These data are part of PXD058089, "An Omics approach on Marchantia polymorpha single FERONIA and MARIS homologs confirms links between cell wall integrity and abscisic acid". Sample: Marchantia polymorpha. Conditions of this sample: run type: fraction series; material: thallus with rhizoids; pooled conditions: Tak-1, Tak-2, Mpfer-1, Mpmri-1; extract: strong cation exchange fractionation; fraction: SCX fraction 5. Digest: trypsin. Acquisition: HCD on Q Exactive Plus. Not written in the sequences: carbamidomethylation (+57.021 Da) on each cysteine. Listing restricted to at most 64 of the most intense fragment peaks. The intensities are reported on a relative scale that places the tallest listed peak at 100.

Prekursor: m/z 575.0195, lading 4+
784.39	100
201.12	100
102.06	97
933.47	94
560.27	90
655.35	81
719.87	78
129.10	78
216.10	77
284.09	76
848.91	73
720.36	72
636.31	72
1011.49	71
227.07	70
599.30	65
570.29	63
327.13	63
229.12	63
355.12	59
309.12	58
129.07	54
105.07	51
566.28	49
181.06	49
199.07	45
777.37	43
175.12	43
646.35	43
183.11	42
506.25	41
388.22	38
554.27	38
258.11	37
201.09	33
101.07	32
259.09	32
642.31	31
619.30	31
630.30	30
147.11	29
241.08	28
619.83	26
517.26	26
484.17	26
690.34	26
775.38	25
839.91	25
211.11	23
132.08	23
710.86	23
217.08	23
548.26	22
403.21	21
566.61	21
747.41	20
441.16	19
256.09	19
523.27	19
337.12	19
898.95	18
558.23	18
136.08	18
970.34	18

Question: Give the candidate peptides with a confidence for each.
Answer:
  EDGAEVEEEAVKPHSAGSSPGSK	near certain

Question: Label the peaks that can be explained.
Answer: 784.39 (y16++); 201.12 (int EV-CO); 102.06 (a1+); 655.35 (y14++); 719.87 (y15++); 129.10 (y1-H2O+); 216.10 (int SAG); 284.09 (b3-H2O+); 848.91 (y17++); 1011.49 (y11+); 227.07 (b2-H2O+); 599.30 (y18+++); 570.29 (y12++); 229.12 (int EV); 355.12 (b4-H2O+); 129.07 (int GA); 566.28 (y17+++); 777.37 (y9+); 506.25 (y11++); 388.22 (y4+); 258.11 (int GAE); 201.09 (int AE); 101.07 (int GA-CO); 259.09 (int EE); 642.31 (y19+++); 619.30 (y7+); 147.11 (y1+); 241.08 (int EE-H2O); 619.83 (y13++); 484.17 (b5-H2O+); 690.34 (y8+); 775.38 (y16-H2O++); 839.91 (y17-H2O++); 211.11 (int EV-H2O); 710.86 (y15-H2O++); 217.08 (a2+); 523.27 (y16+++)

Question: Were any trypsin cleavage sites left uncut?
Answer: None.

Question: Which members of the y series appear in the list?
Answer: y1, y4, y7, y8, y9, y11, y12, y13, y14, y15, y16, y17, y18 and y19.

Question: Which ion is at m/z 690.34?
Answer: The peak at m/z 690.34 is the ion y8+, which here means the last 8 residues (AGSSPGSK), charge 1+.

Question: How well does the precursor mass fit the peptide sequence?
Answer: Computed m/z 575.0187, giving +1.5 ppm error.